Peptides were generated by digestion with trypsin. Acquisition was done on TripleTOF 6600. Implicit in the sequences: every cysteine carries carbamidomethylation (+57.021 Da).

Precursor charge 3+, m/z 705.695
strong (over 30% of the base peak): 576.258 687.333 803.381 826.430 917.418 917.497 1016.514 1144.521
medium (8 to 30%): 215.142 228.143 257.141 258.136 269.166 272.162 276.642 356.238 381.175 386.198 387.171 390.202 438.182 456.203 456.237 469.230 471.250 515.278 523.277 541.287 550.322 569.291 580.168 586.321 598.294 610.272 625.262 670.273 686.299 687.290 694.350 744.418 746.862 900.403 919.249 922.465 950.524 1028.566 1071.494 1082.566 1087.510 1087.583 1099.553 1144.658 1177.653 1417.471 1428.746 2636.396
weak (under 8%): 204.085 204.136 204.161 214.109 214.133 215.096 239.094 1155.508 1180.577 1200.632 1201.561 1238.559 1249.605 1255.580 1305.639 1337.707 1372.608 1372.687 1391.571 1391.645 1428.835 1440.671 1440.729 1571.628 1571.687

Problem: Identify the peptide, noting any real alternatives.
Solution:
1. ASISNLTGVQGAVNVQGEDQK (prob. 0.99)

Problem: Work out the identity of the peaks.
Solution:
mz,ion
215.14,LT internal
258.14,y2-NH3
272.16,b3
390.20,y3
456.20,b5-NH3
569.29,b6-NH3
576.26,y5
586.32,b6
686.30,y6-H2O
687.29,y6-NH3
744.42,b8
803.38,y7
826.43,b9-NH3
900.40,y8-NH3
917.42,y8
922.47,y18++
1016.51,y9
1028.57,b11
1082.57,b12-NH3
1087.51,y10
1099.55,b12
1144.52,y11
1255.58,y12-NH3
1428.75,y14

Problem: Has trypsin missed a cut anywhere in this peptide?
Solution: None present.